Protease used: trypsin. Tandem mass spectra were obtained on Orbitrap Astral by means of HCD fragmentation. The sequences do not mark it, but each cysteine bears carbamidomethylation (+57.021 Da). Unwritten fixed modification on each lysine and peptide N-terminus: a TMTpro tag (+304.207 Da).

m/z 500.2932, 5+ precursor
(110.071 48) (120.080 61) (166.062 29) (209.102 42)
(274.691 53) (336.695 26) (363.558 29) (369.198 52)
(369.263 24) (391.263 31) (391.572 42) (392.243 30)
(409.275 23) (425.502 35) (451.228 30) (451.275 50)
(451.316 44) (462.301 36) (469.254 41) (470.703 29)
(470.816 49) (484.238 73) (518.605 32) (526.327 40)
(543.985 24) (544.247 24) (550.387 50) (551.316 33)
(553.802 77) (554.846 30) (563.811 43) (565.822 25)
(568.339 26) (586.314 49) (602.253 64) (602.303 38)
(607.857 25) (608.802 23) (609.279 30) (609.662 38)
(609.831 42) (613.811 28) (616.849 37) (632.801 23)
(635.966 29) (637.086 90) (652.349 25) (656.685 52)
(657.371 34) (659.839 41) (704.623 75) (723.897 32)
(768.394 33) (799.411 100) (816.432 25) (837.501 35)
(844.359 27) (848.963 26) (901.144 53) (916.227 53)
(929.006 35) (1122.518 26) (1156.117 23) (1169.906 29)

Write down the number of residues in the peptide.
Residue count: 13.

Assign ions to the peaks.
451.316 y1, 550.387 y2, 451.275 y5^2, 551.316 y7^2, 607.857 y8^2, 723.897 y10^2, 369.263 b1^2, 462.301 b2^2, 526.327 b3^2, 568.339 b4-NH3^2, 110.071 imm H

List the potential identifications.
#1 KWQTMIEAHVDVK (0.99)

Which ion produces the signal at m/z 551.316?
The identity of the m/z 551.316 peak is y7^2: the last 7 residues (EAHVDVK), charge 2+.

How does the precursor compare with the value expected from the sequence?
m/z calculated: 500.2942. Resulting error: -1.9 ppm.

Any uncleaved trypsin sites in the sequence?
The enzyme failed to cut after K1, giving a count of 1.